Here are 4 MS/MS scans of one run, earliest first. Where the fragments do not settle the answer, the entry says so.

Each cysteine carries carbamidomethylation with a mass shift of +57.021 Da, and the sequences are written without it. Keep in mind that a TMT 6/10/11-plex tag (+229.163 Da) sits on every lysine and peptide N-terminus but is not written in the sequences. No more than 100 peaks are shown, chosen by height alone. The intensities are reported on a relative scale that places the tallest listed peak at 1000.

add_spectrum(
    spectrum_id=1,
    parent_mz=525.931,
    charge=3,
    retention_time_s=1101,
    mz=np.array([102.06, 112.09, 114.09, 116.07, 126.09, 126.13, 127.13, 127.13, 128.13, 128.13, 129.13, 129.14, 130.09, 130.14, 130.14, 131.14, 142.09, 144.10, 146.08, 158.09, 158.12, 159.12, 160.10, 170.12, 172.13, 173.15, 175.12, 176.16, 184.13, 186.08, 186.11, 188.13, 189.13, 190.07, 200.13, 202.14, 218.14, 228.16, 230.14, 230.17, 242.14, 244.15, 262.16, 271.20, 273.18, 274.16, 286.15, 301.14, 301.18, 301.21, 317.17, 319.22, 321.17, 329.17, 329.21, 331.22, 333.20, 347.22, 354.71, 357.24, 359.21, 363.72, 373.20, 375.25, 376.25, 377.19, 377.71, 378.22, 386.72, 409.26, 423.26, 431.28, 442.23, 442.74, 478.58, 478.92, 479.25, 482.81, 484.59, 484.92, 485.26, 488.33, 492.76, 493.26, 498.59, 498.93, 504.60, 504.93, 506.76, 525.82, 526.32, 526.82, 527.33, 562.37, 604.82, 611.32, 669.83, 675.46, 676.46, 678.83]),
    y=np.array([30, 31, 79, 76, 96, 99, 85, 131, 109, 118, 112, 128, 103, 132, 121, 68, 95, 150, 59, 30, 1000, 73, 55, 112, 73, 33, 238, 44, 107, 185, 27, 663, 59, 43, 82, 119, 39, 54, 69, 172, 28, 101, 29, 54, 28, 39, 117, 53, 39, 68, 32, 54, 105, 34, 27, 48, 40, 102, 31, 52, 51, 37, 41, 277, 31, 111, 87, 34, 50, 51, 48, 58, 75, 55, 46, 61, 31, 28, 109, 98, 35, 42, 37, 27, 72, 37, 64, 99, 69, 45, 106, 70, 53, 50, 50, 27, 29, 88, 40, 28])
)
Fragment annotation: 102.06 [E immonium] | 112.09 [R-17 immonium] | 126.13 [tag reporter] | 127.13 [tag reporter] | 127.13 [tag reporter] | 128.13 [tag reporter] | 128.13 [tag reporter] | 129.13 [tag reporter] | 129.14 [tag reporter] | 130.14 [tag reporter] | 130.14 [tag reporter] | 131.14 [tag reporter] | 158.09 [y1-17] | 175.12 [y1] | 230.17 [whole tag] | 286.15 [y2-18] | 331.22 [a1] | 359.21 [b1] | 442.23 [b3^2] | 442.74 [b3^2 13C] | 504.60 [precursor-64^3] | 504.93 [precursor-64^3 13C] | 506.76 [b4^2]
Putative peptide: EKEELM[Oxidation]ER, carrying a calcium ion in place of two protons (+37.947 Da) at an undetermined site
ID confidence: 40%

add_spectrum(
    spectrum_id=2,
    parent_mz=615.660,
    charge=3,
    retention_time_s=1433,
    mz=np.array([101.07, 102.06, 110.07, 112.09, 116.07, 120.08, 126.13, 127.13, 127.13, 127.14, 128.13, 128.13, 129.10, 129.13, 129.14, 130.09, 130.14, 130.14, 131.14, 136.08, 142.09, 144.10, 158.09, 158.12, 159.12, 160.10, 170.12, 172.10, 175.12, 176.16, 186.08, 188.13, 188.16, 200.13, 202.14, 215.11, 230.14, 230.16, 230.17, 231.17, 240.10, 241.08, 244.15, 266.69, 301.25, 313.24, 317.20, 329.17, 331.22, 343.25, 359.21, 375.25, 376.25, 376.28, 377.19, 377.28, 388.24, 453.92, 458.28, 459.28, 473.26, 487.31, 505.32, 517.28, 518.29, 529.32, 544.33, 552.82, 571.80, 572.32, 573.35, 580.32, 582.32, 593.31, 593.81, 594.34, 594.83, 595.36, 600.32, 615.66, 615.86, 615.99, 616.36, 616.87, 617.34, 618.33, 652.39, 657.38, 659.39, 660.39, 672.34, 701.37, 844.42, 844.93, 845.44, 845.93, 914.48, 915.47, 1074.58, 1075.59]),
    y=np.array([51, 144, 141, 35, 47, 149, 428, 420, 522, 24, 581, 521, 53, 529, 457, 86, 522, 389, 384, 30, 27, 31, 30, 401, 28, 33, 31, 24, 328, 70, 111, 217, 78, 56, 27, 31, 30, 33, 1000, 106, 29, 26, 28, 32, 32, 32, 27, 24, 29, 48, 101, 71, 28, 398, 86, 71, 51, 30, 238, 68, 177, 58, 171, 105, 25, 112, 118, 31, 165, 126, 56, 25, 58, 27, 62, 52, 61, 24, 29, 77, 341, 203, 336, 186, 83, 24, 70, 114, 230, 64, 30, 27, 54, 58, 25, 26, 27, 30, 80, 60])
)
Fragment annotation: 101.07 [Q immonium] | 102.06 [E immonium] | 112.09 [R-17 immonium] | 126.13 [tag reporter] | 127.13 [tag reporter] | 127.13 [tag reporter] | 127.14 [tag reporter] | 128.13 [tag reporter] | 128.13 [tag reporter] | 129.13 [tag reporter] | 129.14 [tag reporter] | 130.14 [tag reporter] | 130.14 [tag reporter] | 131.14 [tag reporter] | 158.09 [y1-17] | 175.12 [y1] | 230.17 [whole tag] | 231.17 [whole tag 13C] | 331.22 [y2] | 529.32 [y4] | 571.80 [y10^2] | 657.38 [y5] | 701.37 [b5] | 914.48 [y8] | 915.47 [y8 13C]
Putative peptide: GPTTDVEEAGQTPRR as its M+2 isotope
ID confidence: 70%

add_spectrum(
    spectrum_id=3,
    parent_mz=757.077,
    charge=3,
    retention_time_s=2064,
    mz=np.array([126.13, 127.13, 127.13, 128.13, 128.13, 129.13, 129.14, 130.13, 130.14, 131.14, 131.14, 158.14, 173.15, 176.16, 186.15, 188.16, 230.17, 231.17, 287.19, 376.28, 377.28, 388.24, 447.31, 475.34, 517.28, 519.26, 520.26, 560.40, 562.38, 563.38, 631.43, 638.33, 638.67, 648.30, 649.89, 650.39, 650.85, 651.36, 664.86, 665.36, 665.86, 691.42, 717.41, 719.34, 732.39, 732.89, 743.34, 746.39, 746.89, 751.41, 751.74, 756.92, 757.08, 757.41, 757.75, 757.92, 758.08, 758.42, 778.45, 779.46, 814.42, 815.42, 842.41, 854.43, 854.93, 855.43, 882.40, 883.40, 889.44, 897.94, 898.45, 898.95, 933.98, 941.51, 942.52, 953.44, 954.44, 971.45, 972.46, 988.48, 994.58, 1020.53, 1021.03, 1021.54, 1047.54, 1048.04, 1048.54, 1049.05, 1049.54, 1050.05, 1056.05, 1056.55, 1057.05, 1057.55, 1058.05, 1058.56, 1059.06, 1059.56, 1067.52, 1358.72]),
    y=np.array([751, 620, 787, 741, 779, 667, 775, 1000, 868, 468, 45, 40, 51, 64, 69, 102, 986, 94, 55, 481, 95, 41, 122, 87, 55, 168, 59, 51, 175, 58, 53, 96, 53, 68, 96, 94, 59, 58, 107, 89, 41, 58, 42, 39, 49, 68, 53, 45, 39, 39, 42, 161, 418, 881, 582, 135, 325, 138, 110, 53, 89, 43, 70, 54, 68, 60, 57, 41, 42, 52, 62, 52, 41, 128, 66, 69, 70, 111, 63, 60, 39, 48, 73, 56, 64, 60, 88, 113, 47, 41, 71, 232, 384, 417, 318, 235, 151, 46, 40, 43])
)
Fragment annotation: 126.13 [tag reporter] | 127.13 [tag reporter] | 127.13 [tag reporter] | 128.13 [tag reporter] | 128.13 [tag reporter] | 129.13 [tag reporter] | 129.14 [tag reporter] | 130.13 [tag reporter] | 130.14 [tag reporter] | 131.14 [tag reporter] | 131.14 [tag reporter] | 230.17 [whole tag] | 231.17 [whole tag 13C] | 287.19 [b1] | 376.28 [y1] | 377.28 [y1 13C] | 388.24 [b2] | 475.34 [y2] | 517.28 [b3] | 562.38 [y3] | 563.38 [y3 13C] | 649.89 [y7^2] | 650.39 [y7^2 13C] | 664.86 [b8^2] | 665.36 [b8^2 13C] | 665.86 [b8^2 13C2] | 691.42 [y4] | 743.34 [b5] | 746.39 [b9^2] | 746.89 [b9^2 13C] | 757.08 [precursor^3] | 757.41 [precursor^3 13C] | 757.75 [precursor^3 13C2] | 758.08 [precursor^3 13C3] | 778.45 [y5] | 779.46 [y5 13C] | 814.42 [a6] | 815.42 [a6 13C] | 842.41 [b6] | 854.43 [b11^2] | 854.93 [b11^2 13C] | 855.43 [b11^2 13C2] | 897.94 [b12^2] | 898.45 [b12^2 13C] | 898.95 [b12^2 13C2] | 941.51 [y6] | 942.52 [y6 13C] | 953.44 [b7-18] | 954.44 [b7-18 13C] | 971.45 [b7] | 972.46 [b7 13C]
Putative peptide: GTED[Dehydrated]EVEKYSESVK
ID confidence: 80%
Alternatives: GTEDE[Dehydrated]VEKYSESVK (10%)

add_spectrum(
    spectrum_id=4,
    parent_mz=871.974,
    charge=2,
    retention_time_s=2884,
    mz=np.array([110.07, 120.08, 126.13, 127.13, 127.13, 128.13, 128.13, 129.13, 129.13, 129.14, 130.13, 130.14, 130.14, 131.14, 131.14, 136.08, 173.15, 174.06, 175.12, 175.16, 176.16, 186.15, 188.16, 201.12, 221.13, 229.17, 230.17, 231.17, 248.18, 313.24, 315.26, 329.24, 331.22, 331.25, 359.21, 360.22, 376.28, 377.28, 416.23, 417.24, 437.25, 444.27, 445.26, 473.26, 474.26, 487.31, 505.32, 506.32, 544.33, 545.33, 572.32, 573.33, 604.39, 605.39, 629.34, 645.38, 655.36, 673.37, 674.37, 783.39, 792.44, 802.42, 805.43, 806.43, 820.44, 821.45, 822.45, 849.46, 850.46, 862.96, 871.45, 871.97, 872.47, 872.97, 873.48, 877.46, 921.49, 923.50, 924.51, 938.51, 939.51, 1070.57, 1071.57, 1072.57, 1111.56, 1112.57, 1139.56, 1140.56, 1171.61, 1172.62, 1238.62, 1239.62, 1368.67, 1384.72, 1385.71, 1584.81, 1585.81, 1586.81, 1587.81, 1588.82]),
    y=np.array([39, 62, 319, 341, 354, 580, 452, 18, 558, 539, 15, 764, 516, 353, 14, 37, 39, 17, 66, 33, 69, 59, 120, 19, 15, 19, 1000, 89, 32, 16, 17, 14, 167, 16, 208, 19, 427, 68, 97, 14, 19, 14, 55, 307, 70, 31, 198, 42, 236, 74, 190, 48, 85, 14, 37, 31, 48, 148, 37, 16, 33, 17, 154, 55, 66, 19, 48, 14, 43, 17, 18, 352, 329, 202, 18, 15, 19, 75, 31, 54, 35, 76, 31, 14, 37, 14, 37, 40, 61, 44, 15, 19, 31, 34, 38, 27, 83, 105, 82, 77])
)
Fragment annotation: 120.08 [F immonium] | 126.13 [tag reporter] | 127.13 [tag reporter] | 127.13 [tag reporter] | 128.13 [tag reporter] | 128.13 [tag reporter] | 129.13 [tag reporter] | 129.13 [tag reporter] | 129.14 [tag reporter] | 130.13 [tag reporter] | 130.14 [tag reporter] | 130.14 [tag reporter] | 131.14 [tag reporter] | 131.14 [tag reporter] | 201.12 [int VT] | 230.17 [whole tag] | 231.17 [whole tag 13C] | 331.22 [a1] | 359.21 [b1] | 360.22 [b1 13C] | 376.28 [y1] | 377.28 [y1 13C] | 416.23 [b2] | 417.24 [b2 13C] | 445.26 [a3] | 473.26 [b3] | 474.26 [b3 13C] | 487.31 [y2-18] | 505.32 [y2] | 506.32 [y2 13C] | 544.33 [a4] | 545.33 [a4 13C] | 572.32 [b4] | 573.33 [b4 13C] | 604.39 [y3] | 605.39 [y3 13C] | 645.38 [a5] | 655.36 [b5-18] | 673.37 [b5] | 674.37 [b5 13C] | 792.44 [a6] | 802.42 [b6-18] | 805.43 [y4-17] | 806.43 [y4-17 13C] | 820.44 [b6] | 821.45 [b6 13C] | 822.45 [y4] | 862.96 [precursor-18^2] | 871.97 [precursor^2] | 872.47 [precursor^2 13C] | 872.97 [precursor^2 13C2] | 873.48 [precursor^2 13C3] | 921.49 [b7] | 923.50 [y5] | 924.51 [y5 13C] | 1070.57 [y6] | 1071.57 [y6 13C] | 1072.57 [y6 13C2] | 1111.56 [a8] | 1112.57 [a8 13C] | 1139.56 [b8] | 1140.56 [b8 13C] | 1171.61 [y7] | 1172.62 [y7 13C] | 1238.62 [b9] | 1239.62 [b9 13C] | 1384.72 [y10]
Putative peptide: EGGVTFTW[Dioxidation]VEK
ID confidence: 90%

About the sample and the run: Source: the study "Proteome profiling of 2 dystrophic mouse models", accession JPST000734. Sampled organism(s): Mus musculus. Sample details: strain: C57BL/6 background; material: tibialis anterior muscle; health: mixed: healthy and Duchenne muscular dystrophy models; time: 80 weeks of age; multiplexed genotypes: wild type, mdx, mdx52 (3 mice each); fraction: IEF fraction 49. The proteins were cleaved with trypsin. Peptides were fragmented with HCD and the spectra were recorded on Q Exactive.